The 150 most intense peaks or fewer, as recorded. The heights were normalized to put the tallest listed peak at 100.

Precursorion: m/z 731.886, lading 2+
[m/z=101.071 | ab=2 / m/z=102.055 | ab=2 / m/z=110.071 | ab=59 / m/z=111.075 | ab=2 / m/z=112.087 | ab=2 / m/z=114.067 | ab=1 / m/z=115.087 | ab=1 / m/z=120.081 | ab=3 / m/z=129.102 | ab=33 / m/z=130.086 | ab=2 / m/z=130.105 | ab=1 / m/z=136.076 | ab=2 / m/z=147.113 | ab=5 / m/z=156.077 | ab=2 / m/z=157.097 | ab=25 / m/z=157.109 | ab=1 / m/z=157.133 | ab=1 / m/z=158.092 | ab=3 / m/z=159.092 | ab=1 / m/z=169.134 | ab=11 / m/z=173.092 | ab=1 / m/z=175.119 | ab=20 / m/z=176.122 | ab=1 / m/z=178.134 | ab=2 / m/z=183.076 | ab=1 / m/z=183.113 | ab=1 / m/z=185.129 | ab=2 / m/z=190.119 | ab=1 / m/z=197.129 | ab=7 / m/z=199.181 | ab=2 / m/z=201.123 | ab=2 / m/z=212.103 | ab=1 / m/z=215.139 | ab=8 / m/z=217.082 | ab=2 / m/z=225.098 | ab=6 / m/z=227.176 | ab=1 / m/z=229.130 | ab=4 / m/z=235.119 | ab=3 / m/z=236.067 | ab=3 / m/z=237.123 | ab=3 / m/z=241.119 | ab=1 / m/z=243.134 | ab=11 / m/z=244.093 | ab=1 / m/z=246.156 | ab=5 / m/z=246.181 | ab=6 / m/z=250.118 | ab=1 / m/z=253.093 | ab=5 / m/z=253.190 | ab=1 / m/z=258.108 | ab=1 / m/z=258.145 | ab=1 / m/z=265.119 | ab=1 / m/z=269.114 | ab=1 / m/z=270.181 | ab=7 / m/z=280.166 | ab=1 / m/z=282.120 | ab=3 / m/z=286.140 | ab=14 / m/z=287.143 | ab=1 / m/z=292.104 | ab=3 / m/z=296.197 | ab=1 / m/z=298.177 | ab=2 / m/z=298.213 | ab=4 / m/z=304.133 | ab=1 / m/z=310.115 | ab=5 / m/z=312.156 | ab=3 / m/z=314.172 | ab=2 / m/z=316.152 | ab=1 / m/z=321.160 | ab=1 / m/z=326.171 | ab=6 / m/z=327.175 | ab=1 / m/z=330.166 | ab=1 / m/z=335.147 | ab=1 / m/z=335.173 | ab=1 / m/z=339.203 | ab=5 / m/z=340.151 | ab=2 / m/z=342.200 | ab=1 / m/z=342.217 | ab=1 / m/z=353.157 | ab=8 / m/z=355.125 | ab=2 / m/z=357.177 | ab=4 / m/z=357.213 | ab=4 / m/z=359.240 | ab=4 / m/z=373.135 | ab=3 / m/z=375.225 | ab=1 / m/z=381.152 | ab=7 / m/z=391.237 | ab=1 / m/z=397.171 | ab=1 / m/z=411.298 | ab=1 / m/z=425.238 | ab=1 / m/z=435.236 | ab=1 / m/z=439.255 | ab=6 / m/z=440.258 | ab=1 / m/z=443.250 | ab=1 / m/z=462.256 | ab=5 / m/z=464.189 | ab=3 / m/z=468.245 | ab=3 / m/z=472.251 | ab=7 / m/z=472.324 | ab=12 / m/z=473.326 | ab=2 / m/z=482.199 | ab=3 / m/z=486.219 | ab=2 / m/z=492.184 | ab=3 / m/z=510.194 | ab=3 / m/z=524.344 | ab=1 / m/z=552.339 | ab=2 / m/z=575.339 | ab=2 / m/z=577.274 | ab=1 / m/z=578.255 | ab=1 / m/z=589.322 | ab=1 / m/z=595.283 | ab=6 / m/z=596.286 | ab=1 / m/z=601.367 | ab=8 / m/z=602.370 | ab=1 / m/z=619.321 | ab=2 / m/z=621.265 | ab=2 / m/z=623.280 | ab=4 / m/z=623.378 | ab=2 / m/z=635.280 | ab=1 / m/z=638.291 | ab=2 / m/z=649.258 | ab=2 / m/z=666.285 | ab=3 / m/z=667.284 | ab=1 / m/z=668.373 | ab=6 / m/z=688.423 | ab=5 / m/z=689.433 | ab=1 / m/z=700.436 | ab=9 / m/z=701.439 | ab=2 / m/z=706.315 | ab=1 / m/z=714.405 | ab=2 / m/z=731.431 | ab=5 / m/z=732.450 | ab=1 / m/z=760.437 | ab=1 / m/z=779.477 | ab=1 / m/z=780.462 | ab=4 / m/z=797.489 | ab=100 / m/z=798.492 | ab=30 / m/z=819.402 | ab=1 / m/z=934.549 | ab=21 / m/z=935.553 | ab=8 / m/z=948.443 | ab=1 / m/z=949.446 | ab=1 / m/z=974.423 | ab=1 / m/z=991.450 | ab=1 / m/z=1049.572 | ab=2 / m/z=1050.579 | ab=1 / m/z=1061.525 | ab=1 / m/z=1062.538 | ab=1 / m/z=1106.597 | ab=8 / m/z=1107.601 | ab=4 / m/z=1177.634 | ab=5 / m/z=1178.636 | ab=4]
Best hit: [Carbamyl]-LEAGDHPVELLAR
How sure: very strong
Next best: none close
Mods: carbamylation on the N-terminus; Elemental formula: C63H103N19O21; Matched intensity: 73%; Protein match: SPARC (SPARC, P09486)
Annotated peaks: E immonium at 102.055, H immonium at 110.071, H immonium M+1 at 111.075, R-NH3 immonium at 112.087, a1 at 129.102, a1 M+1 at 130.105, b1 at 157.097, y1-H2O at 157.109, int(LA-CO) at 157.133, y1-NH3 at 158.092, int(PV-CO) at 169.134, y1 at 175.119, y1 M+1 at 176.122, int(LA) at 185.129, int(PV) at 197.129, int(LL-CO) at 199.181, int(EL-CO) at 215.139, int(DH-CO) at 225.098, int(LL) at 227.176, y2-NH3 at 229.130, int(HP) at 235.119, int(EL) at 243.134, int(AGD) at 244.093, y2 at 246.156, int(DH) at 253.093, int(EAG) at 258.108, a2 at 258.145, b2 at 286.140, b2 M+1 at 287.143, int(LLA) at 298.213, int(GDH) at 310.115, int(PVE) at 326.171, int(PVE) M+1 at 327.175, int(VEL) at 342.200, y3-NH3 at 342.217, b3 at 357.177, y3 at 359.240, int(EAGD) at 373.135, int(AGDH) at 381.152, int(PVEL) at 439.255, int(PVEL) M+1 at 440.258, y4 at 472.324, y4 M+1 at 473.326, int(PVELL) at 552.339, y11^2+ at 589.322, y5 at 601.367, y5 M+1 at 602.370, int(PVELLA) at 623.378, a6 at 638.291, b6 at 666.285, b6 M+1 at 667.284, y6 at 700.436, y6 M+1 at 701.439, y7-H2O at 779.477, y7-NH3 at 780.462, y7 at 797.489, y7 M+1 at 798.492, y8 at 934.549, y8 M+1 at 935.553, b9 at 991.450, y9 at 1049.572, y9 M+1 at 1050.579, y10 at 1106.597, y10 M+1 at 1107.601, y11 at 1177.634, y11 M+1 at 1178.636

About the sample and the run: The sample under study is from Homo sapiens. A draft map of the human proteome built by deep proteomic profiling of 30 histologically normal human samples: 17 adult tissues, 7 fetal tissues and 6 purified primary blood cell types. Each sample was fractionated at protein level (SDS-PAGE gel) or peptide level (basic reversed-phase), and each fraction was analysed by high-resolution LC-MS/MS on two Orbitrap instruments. Sample conditions: clinical group: histologically normal; time: adult; material: platelets; extract: basic reversed-phase peptide fractionation; method: basic reversed-phase fractionation, LTQ Orbitrap Velos; fraction: 03. Digestion was done with trypsin. Fragmentation method: HCD.